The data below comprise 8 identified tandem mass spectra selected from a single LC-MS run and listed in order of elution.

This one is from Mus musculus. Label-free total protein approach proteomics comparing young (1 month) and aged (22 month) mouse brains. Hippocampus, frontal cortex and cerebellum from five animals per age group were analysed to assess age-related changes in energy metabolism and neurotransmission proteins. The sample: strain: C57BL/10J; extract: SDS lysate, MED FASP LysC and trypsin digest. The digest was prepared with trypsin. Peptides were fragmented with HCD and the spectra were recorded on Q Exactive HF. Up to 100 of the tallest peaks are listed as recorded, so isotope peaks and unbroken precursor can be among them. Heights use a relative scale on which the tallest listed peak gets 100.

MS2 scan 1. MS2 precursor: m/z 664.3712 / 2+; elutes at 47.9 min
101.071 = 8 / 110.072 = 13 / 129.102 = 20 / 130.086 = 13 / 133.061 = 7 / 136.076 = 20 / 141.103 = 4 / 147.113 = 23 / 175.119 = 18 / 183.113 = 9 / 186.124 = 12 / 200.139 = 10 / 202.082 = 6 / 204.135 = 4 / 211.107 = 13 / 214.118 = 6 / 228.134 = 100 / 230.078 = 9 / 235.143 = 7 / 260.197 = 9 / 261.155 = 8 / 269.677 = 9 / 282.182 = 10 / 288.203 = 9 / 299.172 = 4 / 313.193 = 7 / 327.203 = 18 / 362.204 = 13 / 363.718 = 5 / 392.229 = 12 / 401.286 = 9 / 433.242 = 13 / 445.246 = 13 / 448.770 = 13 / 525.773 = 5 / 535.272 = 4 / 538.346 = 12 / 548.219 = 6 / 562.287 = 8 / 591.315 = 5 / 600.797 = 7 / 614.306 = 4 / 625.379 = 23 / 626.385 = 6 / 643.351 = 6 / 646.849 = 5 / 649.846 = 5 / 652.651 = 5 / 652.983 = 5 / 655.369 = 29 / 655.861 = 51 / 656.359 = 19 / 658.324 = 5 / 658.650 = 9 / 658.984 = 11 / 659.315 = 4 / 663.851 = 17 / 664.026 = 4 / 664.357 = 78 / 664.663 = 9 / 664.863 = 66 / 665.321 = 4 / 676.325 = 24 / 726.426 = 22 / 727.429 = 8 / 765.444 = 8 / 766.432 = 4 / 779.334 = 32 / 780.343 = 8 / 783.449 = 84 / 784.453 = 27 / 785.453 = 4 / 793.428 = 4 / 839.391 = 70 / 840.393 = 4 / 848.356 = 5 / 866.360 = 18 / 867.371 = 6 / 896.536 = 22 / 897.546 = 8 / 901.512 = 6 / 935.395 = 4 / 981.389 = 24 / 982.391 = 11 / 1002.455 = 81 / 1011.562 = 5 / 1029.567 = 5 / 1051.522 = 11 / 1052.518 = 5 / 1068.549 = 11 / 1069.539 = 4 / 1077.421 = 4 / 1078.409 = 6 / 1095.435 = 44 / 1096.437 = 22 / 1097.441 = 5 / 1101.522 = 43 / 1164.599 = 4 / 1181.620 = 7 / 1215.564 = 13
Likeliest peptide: QGLQNLREEIK
Certainty: secure, 98%
Modified residues: none
Chemical formula: C56H98N18O19
Theoretical neutral mass: 1326.7256 Da
Mass error: +1.7 ppm
Intensity explained: 16%
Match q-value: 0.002
From protein: Syntaxin-4 (Stx4, P70452)
Peak assignments: 101.071 a1+, 129.102 y1-H2O+, 130.086 y1-NH3+, 147.113 y1+, 260.197 y2+, 299.172 b3+, 525.773 b9-H2O++, 591.315 b10++, 655.369 p-H2O++, 655.861 p-NH3++, 656.359 p-NH3++ iso1, 793.428 b7-NH3+, 901.512 y7+, 1011.562 y8-H2O+, 1029.567 y8+, 1051.522 b9-NH3+, 1052.518 b9-NH3+ iso1, 1068.549 b9+, 1164.599 b10-NH3+, 1181.620 b10+
Another precursor seems to contribute: INVYYNEATGGK [z=2] - 204.135 y2+, 228.134 b2+, 261.155 y3+, 327.203 b3+, 362.204 y4+, 433.242 y5+, 562.287 y6+, 676.325 y7+, 839.391 y8+, 1002.455 y9+, 1101.522 y10+, 1215.564 y11+

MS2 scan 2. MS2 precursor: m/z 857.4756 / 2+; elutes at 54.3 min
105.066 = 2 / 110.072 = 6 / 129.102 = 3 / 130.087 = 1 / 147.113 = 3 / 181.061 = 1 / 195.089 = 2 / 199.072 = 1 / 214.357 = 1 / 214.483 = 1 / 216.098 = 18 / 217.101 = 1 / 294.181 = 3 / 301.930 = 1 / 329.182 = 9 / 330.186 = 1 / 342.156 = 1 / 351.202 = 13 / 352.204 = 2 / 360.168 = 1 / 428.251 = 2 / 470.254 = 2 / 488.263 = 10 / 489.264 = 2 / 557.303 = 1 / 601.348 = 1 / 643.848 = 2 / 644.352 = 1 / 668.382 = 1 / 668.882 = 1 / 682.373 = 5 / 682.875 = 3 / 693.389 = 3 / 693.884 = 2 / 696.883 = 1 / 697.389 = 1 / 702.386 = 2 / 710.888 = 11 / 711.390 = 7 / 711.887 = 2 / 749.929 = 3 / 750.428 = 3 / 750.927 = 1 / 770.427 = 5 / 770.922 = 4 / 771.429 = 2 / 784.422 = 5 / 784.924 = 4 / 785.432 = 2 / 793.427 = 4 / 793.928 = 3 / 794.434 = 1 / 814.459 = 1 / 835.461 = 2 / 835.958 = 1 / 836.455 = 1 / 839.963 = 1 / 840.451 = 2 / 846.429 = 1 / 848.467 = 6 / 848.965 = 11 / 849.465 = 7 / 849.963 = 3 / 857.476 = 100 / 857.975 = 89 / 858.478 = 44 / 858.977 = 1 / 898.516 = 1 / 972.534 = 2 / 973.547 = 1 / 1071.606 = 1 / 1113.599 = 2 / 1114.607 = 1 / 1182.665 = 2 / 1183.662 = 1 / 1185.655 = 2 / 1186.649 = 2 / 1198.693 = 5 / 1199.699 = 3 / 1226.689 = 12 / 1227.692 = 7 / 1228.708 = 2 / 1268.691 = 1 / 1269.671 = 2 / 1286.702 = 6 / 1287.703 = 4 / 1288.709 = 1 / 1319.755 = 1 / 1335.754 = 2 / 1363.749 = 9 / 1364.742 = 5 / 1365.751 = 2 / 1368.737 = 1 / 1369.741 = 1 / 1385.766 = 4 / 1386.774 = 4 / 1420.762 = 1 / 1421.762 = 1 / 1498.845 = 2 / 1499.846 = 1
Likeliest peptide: SQIVTNVRNTIHGFK
Certainty: secure, 99%
Modified residues: none
Chemical formula: C75H124N24O22
Theoretical neutral mass: 1712.9322 Da
Mass error: +2.6 ppm
Intensity explained: 92%
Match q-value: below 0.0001
From protein: Heat shock 70 kDa protein 4L (Hspa4l, P48722)
Peak assignments: 110.072 imm. H, 129.102 y1-H2O+, 130.087 y1-NH3+, 147.113 y1+, 195.089 internal-HG, 199.072 b2-NH3+, 216.098 b2+, 217.101 b2+ iso1, 294.181 y2+, 329.182 b3+, 330.186 b3+ iso1, 342.156 internal-HGF, 351.202 y3+, 352.204 y3+ iso1, 428.251 b4+, 470.254 y4-H2O+, 488.263 y4+, 489.264 y4+ iso1, 557.303 b10++, 601.348 y5+, 643.848 y11++, 644.352 y11++ iso1, 682.373 b12++, 682.875 b12++ iso1, 693.389 y12++, 702.386 y6+, 710.888 b13++, 711.390 b13++ iso1, 711.887 b13++ iso2, 749.929 y13++, 750.428 y13++ iso1, 750.927 y13++ iso2, 784.422 b14++, 784.924 b14++ iso1, 785.432 b14++ iso2, 848.467 p-H2O++, 848.965 p-NH3++, 849.465 p-NH3++ iso1, 849.963 p-NH3++ iso2, 857.476 p++, 857.975 p++ iso1, 858.478 p++ iso2, 858.977 p++ iso3, 898.516 b8+, 972.534 y8+, 1071.606 y9+, 1113.599 b10+, 1114.607 b10+ iso1, 1185.655 y10+, 1186.649 y10+ iso1, 1198.693 a11+, 1199.699 a11+ iso1, 1226.689 b11+, 1227.692 b11+ iso1, 1268.691 y11-H2O+, 1269.671 y11-NH3+, 1286.702 y11+, 1287.703 y11+ iso1, 1288.709 y11+ iso2, 1335.754 a12+, 1363.749 b12+, 1364.742 b12+ iso1, 1365.751 b12+ iso2, 1368.737 y12-NH3+, 1369.741 y12-NH3+ iso1, 1385.766 y12+, 1386.774 y12+ iso1, 1420.762 b13+, 1421.762 b13+ iso1, 1498.845 y13+, 1499.846 y13+ iso1

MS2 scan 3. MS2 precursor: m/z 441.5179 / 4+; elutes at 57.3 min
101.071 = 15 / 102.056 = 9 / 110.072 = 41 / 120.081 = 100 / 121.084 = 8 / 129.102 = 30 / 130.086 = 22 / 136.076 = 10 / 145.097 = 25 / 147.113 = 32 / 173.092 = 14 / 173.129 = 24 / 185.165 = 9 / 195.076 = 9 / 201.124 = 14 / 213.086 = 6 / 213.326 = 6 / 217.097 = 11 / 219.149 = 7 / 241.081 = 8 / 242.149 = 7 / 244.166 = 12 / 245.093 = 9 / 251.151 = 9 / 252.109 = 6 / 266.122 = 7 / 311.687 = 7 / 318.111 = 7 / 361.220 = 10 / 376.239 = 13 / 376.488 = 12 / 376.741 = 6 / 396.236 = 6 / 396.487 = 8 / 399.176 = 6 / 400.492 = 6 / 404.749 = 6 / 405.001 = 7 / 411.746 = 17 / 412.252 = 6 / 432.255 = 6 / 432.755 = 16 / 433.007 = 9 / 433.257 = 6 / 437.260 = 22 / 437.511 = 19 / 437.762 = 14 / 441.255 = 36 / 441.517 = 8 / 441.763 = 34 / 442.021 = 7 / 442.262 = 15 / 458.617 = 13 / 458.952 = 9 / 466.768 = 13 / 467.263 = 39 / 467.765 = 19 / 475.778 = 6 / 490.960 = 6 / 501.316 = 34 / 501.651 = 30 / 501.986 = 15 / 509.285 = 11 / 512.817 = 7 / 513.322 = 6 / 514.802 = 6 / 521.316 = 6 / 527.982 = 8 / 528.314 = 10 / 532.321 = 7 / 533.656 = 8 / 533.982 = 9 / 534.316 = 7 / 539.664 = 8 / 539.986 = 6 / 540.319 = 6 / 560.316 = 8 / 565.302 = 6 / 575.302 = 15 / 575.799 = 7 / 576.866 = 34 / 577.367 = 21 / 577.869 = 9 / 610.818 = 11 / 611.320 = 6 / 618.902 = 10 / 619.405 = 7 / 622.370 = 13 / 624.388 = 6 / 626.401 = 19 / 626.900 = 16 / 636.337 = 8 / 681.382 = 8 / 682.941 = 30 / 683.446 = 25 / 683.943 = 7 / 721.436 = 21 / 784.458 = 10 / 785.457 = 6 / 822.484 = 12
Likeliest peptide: FNHLVPRLILQREK
Certainty: secure, 99%
Modified residues: none
Chemical formula: C81H135N25O19
Theoretical neutral mass: 1762.0366 Da
Mass error: +3.3 ppm
Intensity explained: 47%
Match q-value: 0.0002
From protein: Protein farnesyltransferase subunit beta (Fntb, Q8K2I1)
Peak assignments: 101.071 imm. Q, 102.056 imm. E, 110.072 imm. H, 120.081 imm. F, 121.084 imm. F iso1, 129.102 y1-H2O+, 130.086 y1-NH3+, 147.113 y1+, 245.093 b2-NH3+, 376.239 y12++++, 376.488 y12++++ iso1, 376.741 y12++++ iso2, 399.176 b3+, 404.749 y13++++, 405.001 y13++++ iso1, 432.255 y3+, 437.260 p-NH3++++, 437.511 p-NH3++++ iso1, 437.762 p-NH3++++ iso2, 441.517 p++++, 501.316 y12+++, 501.651 y12+++ iso1, 501.986 y12+++ iso2, 560.316 y4+, 576.866 y9++, 577.367 y9++ iso1, 577.869 y9++ iso2, 626.401 y10++, 626.900 y10++ iso1, 682.941 y11++, 683.446 y11++ iso1, 683.943 y11++ iso2

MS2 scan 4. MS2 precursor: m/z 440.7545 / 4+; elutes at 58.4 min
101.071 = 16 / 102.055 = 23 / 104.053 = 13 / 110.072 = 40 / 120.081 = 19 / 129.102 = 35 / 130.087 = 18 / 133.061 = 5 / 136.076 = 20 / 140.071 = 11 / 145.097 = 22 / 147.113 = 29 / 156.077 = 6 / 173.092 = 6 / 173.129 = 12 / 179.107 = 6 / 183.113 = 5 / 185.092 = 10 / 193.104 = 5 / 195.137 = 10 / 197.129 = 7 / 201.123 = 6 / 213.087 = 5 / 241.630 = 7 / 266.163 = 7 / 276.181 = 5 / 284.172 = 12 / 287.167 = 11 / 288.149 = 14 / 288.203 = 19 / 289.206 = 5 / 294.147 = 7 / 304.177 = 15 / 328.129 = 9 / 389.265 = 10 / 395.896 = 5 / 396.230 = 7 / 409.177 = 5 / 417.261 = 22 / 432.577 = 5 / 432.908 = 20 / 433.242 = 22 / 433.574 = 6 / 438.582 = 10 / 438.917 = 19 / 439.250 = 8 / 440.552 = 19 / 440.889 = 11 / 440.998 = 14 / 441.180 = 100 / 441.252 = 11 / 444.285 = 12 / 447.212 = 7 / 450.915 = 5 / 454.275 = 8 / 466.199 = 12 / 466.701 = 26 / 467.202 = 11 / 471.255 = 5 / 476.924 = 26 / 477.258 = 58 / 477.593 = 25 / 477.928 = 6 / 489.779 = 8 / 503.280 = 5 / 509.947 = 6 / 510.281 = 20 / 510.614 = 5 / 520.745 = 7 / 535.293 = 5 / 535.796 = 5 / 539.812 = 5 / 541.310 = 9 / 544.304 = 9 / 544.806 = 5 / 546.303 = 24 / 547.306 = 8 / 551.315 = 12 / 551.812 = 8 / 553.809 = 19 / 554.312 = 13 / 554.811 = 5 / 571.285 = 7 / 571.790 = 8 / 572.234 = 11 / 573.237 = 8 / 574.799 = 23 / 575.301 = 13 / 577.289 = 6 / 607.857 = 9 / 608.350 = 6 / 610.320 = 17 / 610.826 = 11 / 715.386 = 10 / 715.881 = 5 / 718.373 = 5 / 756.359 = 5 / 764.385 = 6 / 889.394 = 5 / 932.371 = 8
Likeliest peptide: RFIELYRQISAVHK
Certainty: secure, 99%
Modified residues: none
Chemical formula: C81H130N24O20
Theoretical neutral mass: 1758.9893 Da
Mass error: -0.2 ppm
Intensity explained: 31%
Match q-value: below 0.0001
From protein: Coiled-coil domain-containing protein 93 (Ccdc93, Q7TQK5)
Peak assignments: 101.071 imm. Q, 102.055 imm. E, 110.072 imm. H, 120.081 imm. F, 129.102 y1-H2O+, 130.087 y1-NH3+, 136.076 imm. Y, 147.113 y1+, 266.163 y2-H2O+, 276.181 a2+, 284.172 y2+, 304.177 b2+, 389.265 a3+, 417.261 b3+, 454.275 y4+, 489.779 b7++, 541.310 y5+, 546.303 b4+, 547.306 b4+ iso1, 551.315 y9++, 551.812 y9++ iso1, 553.809 b8++, 554.312 b8++ iso1, 554.811 b8++ iso2, 607.857 y10++

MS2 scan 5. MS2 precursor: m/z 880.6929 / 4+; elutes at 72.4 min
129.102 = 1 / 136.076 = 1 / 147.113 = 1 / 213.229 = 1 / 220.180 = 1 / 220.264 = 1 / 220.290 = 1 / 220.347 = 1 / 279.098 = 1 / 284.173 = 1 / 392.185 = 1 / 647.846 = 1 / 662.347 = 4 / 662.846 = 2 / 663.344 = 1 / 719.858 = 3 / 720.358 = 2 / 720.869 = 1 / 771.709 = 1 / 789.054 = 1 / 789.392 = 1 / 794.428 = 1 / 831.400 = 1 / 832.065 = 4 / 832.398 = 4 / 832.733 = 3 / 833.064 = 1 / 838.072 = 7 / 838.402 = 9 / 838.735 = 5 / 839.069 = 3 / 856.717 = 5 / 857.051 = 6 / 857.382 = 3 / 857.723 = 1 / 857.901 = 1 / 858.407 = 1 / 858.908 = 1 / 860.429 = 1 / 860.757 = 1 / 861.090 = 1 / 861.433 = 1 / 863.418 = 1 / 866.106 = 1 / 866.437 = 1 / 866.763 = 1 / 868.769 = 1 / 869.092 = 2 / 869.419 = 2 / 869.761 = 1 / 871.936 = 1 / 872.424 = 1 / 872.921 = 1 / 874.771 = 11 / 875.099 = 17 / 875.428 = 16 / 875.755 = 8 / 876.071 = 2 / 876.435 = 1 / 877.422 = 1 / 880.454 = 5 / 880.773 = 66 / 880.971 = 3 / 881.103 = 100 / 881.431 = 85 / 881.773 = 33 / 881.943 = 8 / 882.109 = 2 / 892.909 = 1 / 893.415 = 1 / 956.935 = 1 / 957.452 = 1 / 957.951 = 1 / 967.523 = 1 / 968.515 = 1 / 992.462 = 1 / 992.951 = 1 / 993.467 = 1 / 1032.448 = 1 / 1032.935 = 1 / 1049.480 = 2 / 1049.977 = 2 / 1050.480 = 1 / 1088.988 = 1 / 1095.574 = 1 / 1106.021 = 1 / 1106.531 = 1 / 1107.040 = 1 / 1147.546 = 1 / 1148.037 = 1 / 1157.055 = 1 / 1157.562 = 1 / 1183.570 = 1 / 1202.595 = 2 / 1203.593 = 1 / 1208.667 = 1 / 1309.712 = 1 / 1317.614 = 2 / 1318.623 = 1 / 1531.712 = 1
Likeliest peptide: VTWDGHSGSMARTQQAAQANITLQEQIEAIHK
Certainty: probable, 90%
Modified residues: none
Chemical formula: C149H239N47O50S
Theoretical neutral mass: 3518.7325 Da
Mass error: +2.8 ppm
Intensity explained: 4%
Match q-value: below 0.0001
From protein: Splicing factor 3A subunit 1 (Sf3a1, Q8K4Z5)
Peak assignments: 129.102 y1-H2O+, 147.113 y1+, 284.173 y2+, 892.909 b17++, 893.415 b17++ iso1, 956.935 b18++, 967.523 y8+, 992.462 b19++, 1049.480 b20++, 1049.977 b20++ iso1, 1050.480 b20++ iso2, 1095.574 y9+, 1106.021 b21++, 1106.531 b21++ iso1, 1107.040 b21++ iso2, 1147.546 b22-H2O++, 1208.667 y10+, 1309.712 y11+

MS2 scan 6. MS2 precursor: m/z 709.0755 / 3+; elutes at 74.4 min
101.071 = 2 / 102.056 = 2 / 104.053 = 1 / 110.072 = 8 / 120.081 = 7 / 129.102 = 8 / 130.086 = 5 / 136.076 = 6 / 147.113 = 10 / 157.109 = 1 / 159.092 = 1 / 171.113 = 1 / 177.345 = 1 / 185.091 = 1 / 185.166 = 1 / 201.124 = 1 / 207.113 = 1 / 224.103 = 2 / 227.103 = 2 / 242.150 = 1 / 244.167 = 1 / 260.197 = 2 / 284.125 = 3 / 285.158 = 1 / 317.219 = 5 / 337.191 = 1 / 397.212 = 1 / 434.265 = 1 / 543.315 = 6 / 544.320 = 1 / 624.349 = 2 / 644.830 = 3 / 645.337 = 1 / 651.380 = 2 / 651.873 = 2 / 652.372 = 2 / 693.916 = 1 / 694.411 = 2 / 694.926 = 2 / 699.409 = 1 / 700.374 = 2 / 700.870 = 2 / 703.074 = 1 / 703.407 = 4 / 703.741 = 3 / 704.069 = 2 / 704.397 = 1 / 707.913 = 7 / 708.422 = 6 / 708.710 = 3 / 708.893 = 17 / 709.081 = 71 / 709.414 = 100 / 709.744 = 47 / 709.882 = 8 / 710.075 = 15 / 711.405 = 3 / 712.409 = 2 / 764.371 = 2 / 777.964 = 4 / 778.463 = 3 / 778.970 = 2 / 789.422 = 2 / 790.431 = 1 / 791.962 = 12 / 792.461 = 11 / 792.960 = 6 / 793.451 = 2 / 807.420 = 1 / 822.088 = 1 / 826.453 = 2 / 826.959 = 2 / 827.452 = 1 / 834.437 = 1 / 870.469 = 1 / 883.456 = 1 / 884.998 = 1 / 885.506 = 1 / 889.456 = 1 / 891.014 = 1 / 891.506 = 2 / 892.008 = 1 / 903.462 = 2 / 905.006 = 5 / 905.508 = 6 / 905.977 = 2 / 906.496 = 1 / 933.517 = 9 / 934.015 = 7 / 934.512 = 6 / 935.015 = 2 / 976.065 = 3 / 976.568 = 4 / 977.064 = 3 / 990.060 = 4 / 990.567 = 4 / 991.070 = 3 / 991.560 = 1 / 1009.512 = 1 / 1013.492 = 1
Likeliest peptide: RSIPVSARVATYLPAPEGLK
Certainty: probable, 90%
Modified residues: none
Chemical formula: C96H161N27O27
Theoretical neutral mass: 2124.2055 Da
Mass error: -0.4 ppm
Intensity explained: 74%
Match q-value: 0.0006
From protein: Tenascin (Tnc, Q80YX1)
Peak assignments: 102.056 imm. E, 129.102 y1-H2O+, 130.086 y1-NH3+, 136.076 imm. Y, 147.113 y1+, 171.113 internal-VA, 201.124 internal-SI, 227.103 internal-PE, 260.197 y2+, 284.125 internal-PEG, 317.219 y3+, 397.212 internal-PEGL, 434.265 b8++, 543.315 y5+, 544.320 y5+ iso1, 703.074 p-H2O+++, 703.407 p-NH3+++, 703.741 p-NH3+++ iso1, 704.069 p-NH3+++ iso2, 704.397 p-NH3+++ iso3, 709.081 p+++, 709.414 p+++ iso1, 709.744 p+++ iso2, 710.075 p+++ iso3, 791.962 b15++, 792.461 b15++ iso1, 792.960 b15++ iso2, 884.998 y17++, 885.506 y17++ iso1, 905.006 b17++, 905.508 b17++ iso1, 933.517 b18++, 934.015 b18++ iso1, 934.512 b18++ iso2, 935.015 b18++ iso3, 976.065 y19-H2O++, 976.568 y19-H2O++ iso1, 977.064 y19-H2O++ iso2, 990.060 b19++, 990.567 b19++ iso1, 991.070 b19++ iso2

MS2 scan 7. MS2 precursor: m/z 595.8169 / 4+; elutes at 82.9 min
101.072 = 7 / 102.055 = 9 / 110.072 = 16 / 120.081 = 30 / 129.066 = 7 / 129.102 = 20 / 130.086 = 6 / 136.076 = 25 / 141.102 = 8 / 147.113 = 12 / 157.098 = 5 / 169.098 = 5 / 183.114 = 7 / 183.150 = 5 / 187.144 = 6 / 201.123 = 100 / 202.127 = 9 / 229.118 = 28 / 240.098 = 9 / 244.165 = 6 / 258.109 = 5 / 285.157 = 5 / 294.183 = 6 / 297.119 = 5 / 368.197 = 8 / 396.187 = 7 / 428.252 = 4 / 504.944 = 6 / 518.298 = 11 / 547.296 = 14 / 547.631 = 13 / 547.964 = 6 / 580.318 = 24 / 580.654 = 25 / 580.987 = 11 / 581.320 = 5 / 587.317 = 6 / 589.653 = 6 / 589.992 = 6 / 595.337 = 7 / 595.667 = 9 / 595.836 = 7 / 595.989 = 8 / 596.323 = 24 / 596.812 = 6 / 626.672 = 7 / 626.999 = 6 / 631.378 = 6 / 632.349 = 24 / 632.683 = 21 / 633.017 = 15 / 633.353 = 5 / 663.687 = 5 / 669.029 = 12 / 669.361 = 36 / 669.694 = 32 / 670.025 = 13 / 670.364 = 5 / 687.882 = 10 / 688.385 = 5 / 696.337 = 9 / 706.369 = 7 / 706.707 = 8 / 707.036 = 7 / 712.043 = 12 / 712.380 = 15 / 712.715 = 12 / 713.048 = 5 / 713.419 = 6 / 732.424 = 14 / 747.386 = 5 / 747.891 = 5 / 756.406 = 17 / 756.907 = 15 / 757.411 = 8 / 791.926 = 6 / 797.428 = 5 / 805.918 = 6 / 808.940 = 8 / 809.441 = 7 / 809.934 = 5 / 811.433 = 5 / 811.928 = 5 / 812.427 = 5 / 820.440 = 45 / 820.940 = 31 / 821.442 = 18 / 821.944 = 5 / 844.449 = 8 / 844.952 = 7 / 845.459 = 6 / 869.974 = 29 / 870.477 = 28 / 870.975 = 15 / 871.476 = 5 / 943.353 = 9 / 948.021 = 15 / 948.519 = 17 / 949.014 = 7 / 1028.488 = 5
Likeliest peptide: DLEQGVVGAHGLLCRLSDRVDK
Certainty: secure, 99%
Modified residues: none
Chemical formula: C100H170N32O33S
Theoretical neutral mass: 2379.2329 Da
Mass error: +2.4 ppm
Intensity explained: 52%
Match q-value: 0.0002
From protein: Glyoxylate reductase/hydroxypyruvate reductase (Grhpr, Q91Z53)
Peak assignments: 101.072 imm. Q, 102.055 imm. E, 110.072 imm. H, 129.066 internal-GA, 129.102 y1-H2O+, 130.086 y1-NH3+, 147.113 y1+, 157.098 internal-GV, 201.123 a2+, 202.127 a2+ iso1, 229.118 b2+, 240.098 internal-EQ-H2O, 258.109 internal-EQ, 285.157 internal-QGV, 547.296 y15+++, 547.631 y15+++ iso1, 547.964 y15+++ iso2, 580.318 y16+++, 580.654 y16+++ iso1, 580.987 y16+++ iso2, 581.320 y16+++ iso3, 687.882 y12++, 688.385 y12++ iso1, 756.406 y13++, 756.907 y13++ iso1, 757.411 y13++ iso2, 791.926 y14++, 811.433 y15-H2O++, 811.928 y15-NH3++, 812.427 y15-NH3++ iso1, 820.440 y15++, 820.940 y15++ iso1, 821.442 y15++ iso2, 821.944 y15++ iso3, 869.974 y16++, 870.477 y16++ iso1, 870.975 y16++ iso2, 871.476 y16++ iso3, 948.021 y18++, 948.519 y18++ iso1, 949.014 y18++ iso2

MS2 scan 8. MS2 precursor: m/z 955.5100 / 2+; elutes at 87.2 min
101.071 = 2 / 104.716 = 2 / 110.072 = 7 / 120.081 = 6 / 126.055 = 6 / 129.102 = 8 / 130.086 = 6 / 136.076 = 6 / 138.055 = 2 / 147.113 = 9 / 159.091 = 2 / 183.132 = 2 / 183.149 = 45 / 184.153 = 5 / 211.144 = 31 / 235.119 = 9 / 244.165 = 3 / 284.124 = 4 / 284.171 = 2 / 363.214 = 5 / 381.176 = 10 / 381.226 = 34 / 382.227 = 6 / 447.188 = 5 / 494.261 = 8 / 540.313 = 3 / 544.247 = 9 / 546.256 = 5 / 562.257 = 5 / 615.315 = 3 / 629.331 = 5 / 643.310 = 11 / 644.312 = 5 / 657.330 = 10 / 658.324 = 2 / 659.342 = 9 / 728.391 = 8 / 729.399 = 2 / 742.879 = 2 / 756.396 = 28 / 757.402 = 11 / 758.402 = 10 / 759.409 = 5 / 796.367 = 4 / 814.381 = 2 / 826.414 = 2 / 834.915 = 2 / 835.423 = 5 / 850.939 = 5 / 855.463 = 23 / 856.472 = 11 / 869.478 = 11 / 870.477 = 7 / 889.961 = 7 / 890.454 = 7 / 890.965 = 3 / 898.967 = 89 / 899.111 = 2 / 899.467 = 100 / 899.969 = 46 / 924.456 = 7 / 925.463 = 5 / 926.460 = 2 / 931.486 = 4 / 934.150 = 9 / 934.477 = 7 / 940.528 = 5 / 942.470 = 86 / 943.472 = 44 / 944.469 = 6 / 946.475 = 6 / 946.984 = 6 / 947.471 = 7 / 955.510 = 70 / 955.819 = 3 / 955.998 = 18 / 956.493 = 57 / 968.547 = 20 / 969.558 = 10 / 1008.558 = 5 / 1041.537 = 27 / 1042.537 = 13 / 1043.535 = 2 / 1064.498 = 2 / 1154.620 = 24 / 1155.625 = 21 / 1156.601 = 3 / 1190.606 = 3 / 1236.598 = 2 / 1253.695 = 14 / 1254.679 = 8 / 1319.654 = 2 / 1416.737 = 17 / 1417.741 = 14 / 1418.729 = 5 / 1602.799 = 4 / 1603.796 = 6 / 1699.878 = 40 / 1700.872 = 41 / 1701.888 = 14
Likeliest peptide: LPPGEYVLVPSTFEPHK
Certainty: secure, 99%
Modified residues: none
Chemical formula: C91H136N20O25
Theoretical neutral mass: 1908.9985 Da
Mass error: +3.6 ppm
Intensity explained: 75%
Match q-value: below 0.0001
Peak assignments: 110.072 imm. H, 120.081 imm. F, 129.102 y1-H2O+, 130.086 y1-NH3+, 136.076 imm. Y, 147.113 y1+, 183.149 a2+, 184.153 a2+ iso1, 211.144 b2+, 235.119 internal-PH, 284.124 internal-PGE, 284.171 y2+, 363.214 y3-H2O+, 381.176 internal-PPGE, 381.226 y3+, 382.227 y3+ iso1, 447.188 internal-PGEY, 494.261 b5+, 546.256 internal-PGEYV, 629.331 a6+, 643.310 internal-PPGEYV, 644.312 internal-PPGEYV iso1, 657.330 b6+, 659.342 internal-PGEYVL, 756.396 b7+, 757.402 b7+ iso1, 758.402 b7+ iso2, 759.409 b7+ iso3, 869.478 b8+, 870.477 b8+ iso1, 889.961 y16-H2O++, 898.967 y16++, 899.467 y16++ iso1, 899.969 y16++ iso2, 924.456 y8-H2O+, 925.463 y8-H2O+ iso1, 926.460 y8-H2O+ iso2, 942.470 y8+, 943.472 y8+ iso1, 944.469 y8+ iso2, 955.510 p++, 968.547 b9+, 969.558 b9+ iso1, 1041.537 y9+, 1042.537 y9+ iso1, 1043.535 y9+ iso2, 1154.620 y10+, 1155.625 y10+ iso1, 1699.878 y15+, 1700.872 y15+ iso1, 1701.888 y15+ iso2